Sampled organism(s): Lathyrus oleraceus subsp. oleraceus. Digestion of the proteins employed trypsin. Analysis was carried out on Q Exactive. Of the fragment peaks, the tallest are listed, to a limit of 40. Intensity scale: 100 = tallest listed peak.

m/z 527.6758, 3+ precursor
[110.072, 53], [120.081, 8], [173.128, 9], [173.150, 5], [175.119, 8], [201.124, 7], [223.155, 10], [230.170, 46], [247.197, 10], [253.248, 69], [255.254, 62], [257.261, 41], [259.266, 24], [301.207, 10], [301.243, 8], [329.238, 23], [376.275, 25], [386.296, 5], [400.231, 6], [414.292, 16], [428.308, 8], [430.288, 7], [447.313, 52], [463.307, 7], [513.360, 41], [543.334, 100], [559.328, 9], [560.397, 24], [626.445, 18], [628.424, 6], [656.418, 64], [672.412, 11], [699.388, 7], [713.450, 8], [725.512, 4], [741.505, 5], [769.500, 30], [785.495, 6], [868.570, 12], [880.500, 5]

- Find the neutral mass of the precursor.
  The neutral mass is 1580.006 Da, from (m/z − 1.00728) × 3.

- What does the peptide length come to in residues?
  Number of residues: 10.

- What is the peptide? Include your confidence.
  [TMT6plex]-VVDLIVH[Oxidation]IAK[TMT6plex] - probable, 90%

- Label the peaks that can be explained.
  y(1)	376.275
y(2)	447.313
y(3)	560.397
y(4)	713.450
y(6)^2	463.307
b(1)	329.238
b(2)	428.308
b(3)	543.334
b(4)	656.418
b(5)	769.500
b(6)	868.570
y(2)-NH3	430.288
a(1)	301.243
a(4)	628.424
a(5)	741.505
imm. H	110.072
cleaved tag	230.170

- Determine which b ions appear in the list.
  b1, b2, b3, b4, b5 and b6.

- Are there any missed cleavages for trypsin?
  It has none.

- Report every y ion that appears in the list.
  y1, y2, y3, y4 and y6.